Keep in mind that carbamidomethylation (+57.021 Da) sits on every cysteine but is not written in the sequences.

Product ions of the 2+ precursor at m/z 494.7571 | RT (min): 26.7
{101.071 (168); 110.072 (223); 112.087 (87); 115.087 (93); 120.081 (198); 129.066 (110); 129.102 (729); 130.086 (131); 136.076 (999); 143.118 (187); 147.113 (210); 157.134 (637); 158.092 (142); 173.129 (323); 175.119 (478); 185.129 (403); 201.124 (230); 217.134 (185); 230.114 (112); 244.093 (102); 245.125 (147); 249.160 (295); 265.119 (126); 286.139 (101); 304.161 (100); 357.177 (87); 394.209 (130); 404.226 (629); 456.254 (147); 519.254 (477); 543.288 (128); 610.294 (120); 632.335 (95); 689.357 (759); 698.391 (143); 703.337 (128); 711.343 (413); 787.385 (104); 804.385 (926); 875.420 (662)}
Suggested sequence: IADGLDAASR - 0.99
Modified residues: none
Formula: C40H69N13O16
Mass error: +1.1 ppm
Order not shown by the fragments: A7-S9
Identified fragments: 175.119 (y1 +R), 404.226 (y4 +AAS), 519.254 (y5 +D), 632.335 (y6 +L), 689.357 (y7 +G), 804.385 (y8 +D), 875.420 (y9 +A), 185.129 (b2 +IA), 357.177 (b4 +DG), 158.092 (y1-NH3), 245.125 (y2-NH3), 157.134 (a2), 230.114 (int(AAS)), 244.093 (int(ADG)), 286.139 (int(DGL)), 112.087 (R-NH3 immonium)

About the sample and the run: The proteins had been digested by trypsin. Setup: Q Exactive HF, HCD.